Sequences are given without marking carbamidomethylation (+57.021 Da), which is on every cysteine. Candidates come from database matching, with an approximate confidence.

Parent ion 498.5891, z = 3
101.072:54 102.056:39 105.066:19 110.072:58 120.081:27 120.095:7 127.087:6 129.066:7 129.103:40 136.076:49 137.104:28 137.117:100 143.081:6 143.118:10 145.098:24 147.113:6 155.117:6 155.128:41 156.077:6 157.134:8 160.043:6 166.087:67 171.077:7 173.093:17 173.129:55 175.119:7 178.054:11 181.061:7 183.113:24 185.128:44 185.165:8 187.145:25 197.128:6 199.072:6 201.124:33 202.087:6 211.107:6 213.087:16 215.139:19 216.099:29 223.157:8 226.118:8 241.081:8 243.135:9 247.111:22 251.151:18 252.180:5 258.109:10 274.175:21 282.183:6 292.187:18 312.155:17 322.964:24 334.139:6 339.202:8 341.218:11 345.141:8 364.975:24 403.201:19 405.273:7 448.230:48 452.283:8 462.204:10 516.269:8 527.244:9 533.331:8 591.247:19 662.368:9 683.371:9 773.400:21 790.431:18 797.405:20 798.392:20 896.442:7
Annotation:
155.128: y1
292.187: y2
405.273: y3
533.331: y4
662.368: y5
790.431: y6
247.111: b2
334.139: b3
462.204: b4
591.247: b5
137.117: y1-18
274.175: y2-18
773.400: y6-17
183.113: b2-64
527.244: b5-64
101.072: immonium Q
102.056: immonium E
110.072: immonium H
Possible sequences:
- VM[+15.9949]SQEIQEQLHK[+8.0142] | near certain
Mods: oxidation on M2 and a heavy SILAC label on K12; Monoisotopic mass: 1492.7435 Da; Mass error: +1.3 ppm; Share of listed intensity explained: 34%; Backbone bonds with an ion: 10 of 11; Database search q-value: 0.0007; Observed mass: 1492.745 Da

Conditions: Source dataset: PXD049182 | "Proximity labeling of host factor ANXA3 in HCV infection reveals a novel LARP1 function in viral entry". The study looks for host proteins near annexin A3 (ANXA3) in hepatitis C virus-infected hepatoma cells, using BioID2 proximity labeling with SILAC quantification. ANXA3-BioID2 or BioID2-only cells, HCV-infected or uninfected, were biotin-labeled. Conditions of this sample: organism: Homo sapiens; hepatitis C virus; strain: Huh7.5; material: cell lysate streptavidin pull-down; extract: biotinylated proteins, streptavidin enrichment, in-gel trypsin digest. The digestion used trypsin. Instrument: Q Exactive (fragmentation by HCD).